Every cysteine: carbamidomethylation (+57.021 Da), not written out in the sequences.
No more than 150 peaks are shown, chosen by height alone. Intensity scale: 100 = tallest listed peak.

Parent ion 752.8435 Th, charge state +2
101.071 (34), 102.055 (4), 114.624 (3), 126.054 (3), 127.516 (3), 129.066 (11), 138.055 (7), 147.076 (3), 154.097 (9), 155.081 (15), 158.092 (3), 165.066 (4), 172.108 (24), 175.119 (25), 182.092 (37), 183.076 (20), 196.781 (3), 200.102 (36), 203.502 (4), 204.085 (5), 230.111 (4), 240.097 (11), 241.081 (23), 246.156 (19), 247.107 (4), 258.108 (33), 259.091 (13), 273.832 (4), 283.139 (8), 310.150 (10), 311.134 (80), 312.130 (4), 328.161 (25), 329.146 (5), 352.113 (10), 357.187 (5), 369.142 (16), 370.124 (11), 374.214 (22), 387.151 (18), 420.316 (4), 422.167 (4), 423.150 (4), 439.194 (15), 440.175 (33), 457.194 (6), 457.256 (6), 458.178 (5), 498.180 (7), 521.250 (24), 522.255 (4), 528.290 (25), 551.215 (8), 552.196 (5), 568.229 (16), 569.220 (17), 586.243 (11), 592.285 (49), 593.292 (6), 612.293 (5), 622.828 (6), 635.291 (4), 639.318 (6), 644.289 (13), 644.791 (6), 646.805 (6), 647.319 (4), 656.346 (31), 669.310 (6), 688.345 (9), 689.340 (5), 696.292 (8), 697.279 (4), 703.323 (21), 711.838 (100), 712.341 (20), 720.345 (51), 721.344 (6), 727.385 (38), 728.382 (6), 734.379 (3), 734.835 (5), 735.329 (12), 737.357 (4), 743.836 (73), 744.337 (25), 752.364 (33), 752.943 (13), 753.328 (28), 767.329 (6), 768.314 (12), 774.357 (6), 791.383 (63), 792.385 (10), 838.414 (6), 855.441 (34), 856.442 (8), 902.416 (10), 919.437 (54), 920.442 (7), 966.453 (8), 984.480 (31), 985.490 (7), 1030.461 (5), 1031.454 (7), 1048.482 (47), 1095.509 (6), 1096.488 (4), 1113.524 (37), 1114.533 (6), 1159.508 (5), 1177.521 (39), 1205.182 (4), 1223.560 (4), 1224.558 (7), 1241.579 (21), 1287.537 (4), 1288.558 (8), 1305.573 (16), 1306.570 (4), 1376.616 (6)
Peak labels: {"175.119": "y1+ +R", "246.156": "y2+ +A", "374.214": "y3+ +Q", "521.250": "y4+ +M[Oxidation]", "592.285": "y5+ +A", "720.345": "y6+ +Q", "791.383": "y7+ +A", "919.437": "y8+ +Q", "1048.482": "y9+ +E", "1177.521": "y10+ +E", "1305.573": "y11+ +Q", "1376.616": "y12+ +A", "200.102": "b2+ +QA", "328.161": "b3+ +Q", "586.243": "b5+ +EE", "158.092": "y1-NH3+", "357.187": "y3-NH3+", "528.290": "y5-CH4SO+", "656.346": "y6-CH4SO+", "703.323": "y6-NH3+", "727.385": "y7-CH4SO+", "774.357": "y7-NH3+", "855.441": "y8-CH4SO+", "902.416": "y8-NH3+", "984.480": "y9-CH4SO+", "1030.461": "y9-H2O+", "1031.454": "y9-NH3+", "1113.524": "y10-CH4SO+", "1159.508": "y10-H2O+", "1241.579": "y11-CH4SO+", "1288.558": "y11-NH3+", "644.289": "y11-H2O++", "182.092": "b2-H2O+", "183.076": "b2-NH3+", "310.150": "b3-H2O+", "311.134": "b3-NH3+", "439.194": "b4-H2O+", "440.175": "b4-NH3+", "568.229": "b5-H2O+", "569.220": "b5-NH3+", "696.292": "b6-H2O+", "697.279": "b6-NH3+", "767.329": "b7-H2O+", "768.314": "b7-NH3+", "101.071": "a1+", "172.108": "a2+", "743.836": "parent-H2O++", "230.111": "int(QE-CO)", "240.097": "int(QE-H2O)", "241.081": "int(EE-H2O)", "258.108": "int(QE)", "259.091": "int(EE)", "329.146": "int(AQE)", "369.142": "int(QEE-H2O)", "387.151": "int(QEE)", "102.055": "immonium E", "522.255": "y4+ isotope", "593.292": "y5+ isotope", "644.791": "y11-H2O++ isotope", "721.344": "y6+ isotope", "728.382": "y7-CH4SO+ isotope", "744.337": "parent-H2O++ isotope", "792.385": "y7+ isotope", "856.442": "y8-CH4SO+ isotope", "920.442": "y8+ isotope", "985.490": "y9-CH4SO+ isotope", "1114.533": "y10-CH4SO+ isotope", "1306.570": "y11+ isotope"}
Match: QAQEEQAQAM[Oxidation]QAR [99%]
Mods: oxidation on M10; Calculated mass: 1503.6736 Da; Precursor error: -0.8 ppm; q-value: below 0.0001; Organism: Mus musculus; Observed mass: 1503.672 Da; Stretches of unproven order: none

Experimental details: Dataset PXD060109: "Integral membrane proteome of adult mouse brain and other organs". The biological source of the sample is Mus musculus. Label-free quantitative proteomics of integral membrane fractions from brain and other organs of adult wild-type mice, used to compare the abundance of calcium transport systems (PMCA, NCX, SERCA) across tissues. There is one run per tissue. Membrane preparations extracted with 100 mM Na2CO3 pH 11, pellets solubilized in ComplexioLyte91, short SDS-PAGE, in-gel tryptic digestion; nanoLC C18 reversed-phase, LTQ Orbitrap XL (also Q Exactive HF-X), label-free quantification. Sample details: genotype: wild type; material: lung; extract: integral membrane fraction (carbonate-extracted); time: adult. Cleaved with trypsin.